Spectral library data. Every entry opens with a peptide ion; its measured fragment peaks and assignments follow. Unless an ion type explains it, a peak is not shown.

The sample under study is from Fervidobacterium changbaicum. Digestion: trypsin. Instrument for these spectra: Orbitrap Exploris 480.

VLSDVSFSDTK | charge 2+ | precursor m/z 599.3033
120.080:16 "imm. F"
129.102:18 "y1-18"
130.085:5 "y1-17"
147.112:10 "y1"
173.128:5 "LS-28 internal"
185.164:100 "a2"
201.124:6 "LS internal"
203.066:7 "SD internal"
207.113:16 "SF-28 internal"
213.159:31 "b2"
235.108:6 "SF internal"
248.160:25 "y2"
300.191:4 "b3"
302.135:4 "SDV internal"
363.188:6 "y3"
415.220:6 "b4"
437.164:5 "SFSD internal"
450.217:22 "y4"
597.284:10 "y5"
684.317:33 "y6"
783.385:19 "y7"
898.413:13 "y8"
967.438:9 "y9-18"
985.445:76 "y9"
1098.525:8 "y10"
Match probability: 99%

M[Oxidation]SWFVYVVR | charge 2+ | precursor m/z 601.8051
120.081:72 "imm. F"
136.076:51 "imm. Y"
159.092:57 "imm. W"
175.118:59 "y1"
207.080:25 "a2"
235.075:44 "b2"
357.152:16 "b3-64"
373.251:15 "y3"
421.154:35 "b3"
536.318:45 "y4"
635.385:82 "y5"
782.452:100 "y6"
968.534:47 "y7"
Match probability: 99%

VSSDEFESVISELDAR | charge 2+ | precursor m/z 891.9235
120.081:39 "imm. F"
159.113:14 "a2"
175.119:24 "y1"
187.107:21 "b2"
203.066:13 "SD internal"
245.076:19 "DE internal"
246.156:83 "y2"
256.129:13 "b3-18"
277.119:16 "EF internal"
290.098:12 "SSD internal"
332.109:17 "SDE internal"
361.187:15 "y3"
389.164:9 "b4"
419.140:23 "SSDE internal"
474.266:12 "y4"
603.307:13 "y5"
690.340:76 "y6"
803.424:91 "y7"
902.490:43 "y8"
989.525:100 "y9"
1100.551:11 "y10-18"
1118.570:92 "y10"
1265.638:61 "y11"
1394.669:15 "y12"
1509.712:11 "y13"
1596.748:17 "y14"
1597.761:24 "y14 M+1"
1598.764:30 "y14 M+2"
Match probability: 99%